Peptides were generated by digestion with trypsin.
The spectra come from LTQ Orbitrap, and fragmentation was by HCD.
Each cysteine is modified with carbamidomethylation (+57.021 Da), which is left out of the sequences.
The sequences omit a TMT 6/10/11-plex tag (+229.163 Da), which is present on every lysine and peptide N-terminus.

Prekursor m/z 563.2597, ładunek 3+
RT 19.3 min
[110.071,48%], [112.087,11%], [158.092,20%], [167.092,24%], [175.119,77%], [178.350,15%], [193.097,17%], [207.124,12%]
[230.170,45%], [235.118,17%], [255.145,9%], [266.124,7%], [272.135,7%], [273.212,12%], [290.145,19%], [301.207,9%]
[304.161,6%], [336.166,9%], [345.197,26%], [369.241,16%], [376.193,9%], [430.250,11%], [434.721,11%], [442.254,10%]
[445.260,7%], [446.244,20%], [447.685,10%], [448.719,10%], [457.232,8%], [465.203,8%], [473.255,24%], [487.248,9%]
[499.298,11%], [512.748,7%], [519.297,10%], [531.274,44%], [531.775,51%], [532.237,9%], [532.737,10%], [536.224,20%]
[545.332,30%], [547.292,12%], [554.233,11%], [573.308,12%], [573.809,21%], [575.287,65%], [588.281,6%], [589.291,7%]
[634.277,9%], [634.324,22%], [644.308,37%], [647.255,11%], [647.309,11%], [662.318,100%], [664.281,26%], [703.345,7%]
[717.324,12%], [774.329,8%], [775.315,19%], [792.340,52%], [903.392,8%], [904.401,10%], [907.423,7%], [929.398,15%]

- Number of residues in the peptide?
  12 residues.

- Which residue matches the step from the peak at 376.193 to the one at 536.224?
  The gap is 160.031, which matches cysteine (C) with carbamidomethylation, residue mass 160.031.

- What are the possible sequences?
  * DTESPHQQCSNR, 99%

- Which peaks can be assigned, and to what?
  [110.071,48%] Imm-H, [112.087,11%] Imm-R-NH3, [158.092,20%] y1-NH3, [167.092,24%] ?, [175.119,77%] y1, [178.350,15%] ?, [193.097,17%] ?, [207.124,12%] int. PH-CO
[230.170,45%] intact tag, [235.118,17%] int. PH, [255.145,9%] ?, [266.124,7%] int. HQ, [272.135,7%] y2-NH3, [273.212,12%] ?, [290.145,19%] ?, [301.207,9%] ?
[304.161,6%] ?, [336.166,9%] ?, [345.197,26%] b1, [369.241,16%] ?, [376.193,9%] y3, [430.250,11%] ?, [434.721,11%] ?, [442.254,10%] ?
[445.260,7%] ?, [446.244,20%] b2, [447.685,10%] ?, [448.719,10%] b6 2+, [457.232,8%] ?, [465.203,8%] y7 2+, [473.255,24%] ?, [487.248,9%] ?
[499.298,11%] ?, [512.748,7%] b7 2+, [519.297,10%] ?, [531.274,44%] ?, [531.775,51%] ?, [532.237,9%] ?, [532.737,10%] ?, [536.224,20%] y4
[545.332,30%] ?, [547.292,12%] a3, [554.233,11%] ?, [573.308,12%] ?, [573.809,21%] ?, [575.287,65%] b3, [588.281,6%] ?, [589.291,7%] ?
[634.277,9%] ?, [634.324,22%] a4, [644.308,37%] b4-H2O, [647.255,11%] y5-NH3, [647.309,11%] ?, [662.318,100%] b4, [664.281,26%] y5, [703.345,7%] ?
[717.324,12%] ?, [774.329,8%] y6-H2O, [775.315,19%] y6-NH3, [792.340,52%] y6, [903.392,8%] ?, [904.401,10%] ?, [907.423,7%] ?, [929.398,15%] y7

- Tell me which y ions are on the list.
  y1, y3, y4, y5, y6 and y7.